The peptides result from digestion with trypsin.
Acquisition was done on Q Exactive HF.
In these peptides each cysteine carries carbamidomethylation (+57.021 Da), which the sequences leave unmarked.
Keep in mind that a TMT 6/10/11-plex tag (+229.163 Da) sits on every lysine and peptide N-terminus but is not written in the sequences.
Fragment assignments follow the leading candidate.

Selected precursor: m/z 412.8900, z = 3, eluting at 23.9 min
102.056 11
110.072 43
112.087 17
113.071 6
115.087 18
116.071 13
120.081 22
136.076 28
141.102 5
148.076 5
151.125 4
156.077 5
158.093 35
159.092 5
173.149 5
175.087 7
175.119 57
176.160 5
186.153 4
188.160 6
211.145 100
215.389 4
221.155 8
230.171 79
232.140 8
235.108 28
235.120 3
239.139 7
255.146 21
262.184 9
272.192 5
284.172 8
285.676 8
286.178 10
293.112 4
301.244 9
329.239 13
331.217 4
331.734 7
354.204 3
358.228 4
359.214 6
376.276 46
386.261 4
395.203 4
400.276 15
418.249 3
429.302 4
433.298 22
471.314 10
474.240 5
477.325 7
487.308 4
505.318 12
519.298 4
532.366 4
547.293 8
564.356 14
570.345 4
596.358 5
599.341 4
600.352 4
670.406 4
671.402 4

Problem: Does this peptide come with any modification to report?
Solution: No modification to report.

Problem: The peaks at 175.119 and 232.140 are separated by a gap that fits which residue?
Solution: Gap: 57.021 | Match: glycine (G) | Residue mass: 57.021

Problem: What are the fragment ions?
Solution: 175.119 [y1], 232.140 [y2], 395.203 [y3], 329.239 [b1], 400.276 [b2], 471.314 [b3], 600.352 [b4], 158.093 [y1-NH3], 301.244 [a1], 102.056 [immonium E], 112.087 [immonium R-NH3], 136.076 [immonium Y], 230.171 [intact tag]

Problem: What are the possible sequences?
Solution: VAAENQYGR
Certainty: 99%
Alternatives: none

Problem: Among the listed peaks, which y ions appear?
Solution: y1, y2 and y3.

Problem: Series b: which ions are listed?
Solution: b1, b2, b3 and b4.

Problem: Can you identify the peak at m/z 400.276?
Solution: The peak at m/z 400.276 comes from b2, that is, the first 2 residues (VA), charge 1+.

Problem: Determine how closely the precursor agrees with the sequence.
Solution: Calculation gives m/z 412.8893, hence an error of +1.6 ppm.